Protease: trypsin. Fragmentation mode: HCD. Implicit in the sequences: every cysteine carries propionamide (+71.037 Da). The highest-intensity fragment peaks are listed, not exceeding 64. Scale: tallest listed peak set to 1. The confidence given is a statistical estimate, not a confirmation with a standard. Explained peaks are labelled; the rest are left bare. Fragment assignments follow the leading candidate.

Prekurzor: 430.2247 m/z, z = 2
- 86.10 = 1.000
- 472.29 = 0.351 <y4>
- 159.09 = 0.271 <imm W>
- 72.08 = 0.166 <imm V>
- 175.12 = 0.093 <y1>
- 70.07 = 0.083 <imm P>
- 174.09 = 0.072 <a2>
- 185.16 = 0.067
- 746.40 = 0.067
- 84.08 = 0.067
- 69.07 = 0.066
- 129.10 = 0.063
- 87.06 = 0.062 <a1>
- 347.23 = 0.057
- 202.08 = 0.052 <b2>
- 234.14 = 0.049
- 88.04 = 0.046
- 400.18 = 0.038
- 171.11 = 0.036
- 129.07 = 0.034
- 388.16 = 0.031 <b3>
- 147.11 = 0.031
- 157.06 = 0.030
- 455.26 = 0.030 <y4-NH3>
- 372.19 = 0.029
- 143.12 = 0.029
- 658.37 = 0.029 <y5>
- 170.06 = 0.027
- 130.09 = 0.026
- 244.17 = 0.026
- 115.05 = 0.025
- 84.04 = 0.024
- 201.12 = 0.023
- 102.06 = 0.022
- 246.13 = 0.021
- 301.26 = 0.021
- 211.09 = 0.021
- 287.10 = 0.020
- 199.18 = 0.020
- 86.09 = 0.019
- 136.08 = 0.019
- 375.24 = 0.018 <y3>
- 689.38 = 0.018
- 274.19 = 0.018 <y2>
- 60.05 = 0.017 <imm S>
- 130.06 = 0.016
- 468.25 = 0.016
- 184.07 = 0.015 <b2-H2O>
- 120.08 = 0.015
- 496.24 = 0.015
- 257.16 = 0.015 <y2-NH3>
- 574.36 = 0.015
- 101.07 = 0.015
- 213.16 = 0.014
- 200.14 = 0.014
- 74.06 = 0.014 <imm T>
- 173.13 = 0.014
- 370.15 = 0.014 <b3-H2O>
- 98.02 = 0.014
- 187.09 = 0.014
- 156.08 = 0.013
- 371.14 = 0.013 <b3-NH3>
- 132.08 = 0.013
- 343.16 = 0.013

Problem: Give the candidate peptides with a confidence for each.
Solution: NSWPTVR [secure]

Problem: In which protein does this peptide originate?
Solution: Ribosomal protein L2 C-terminal domain-containing protein (PANT1444_LOCUS7450, A0A7S0EFU0, Phaeocystis antarctica), residues 201 to 207.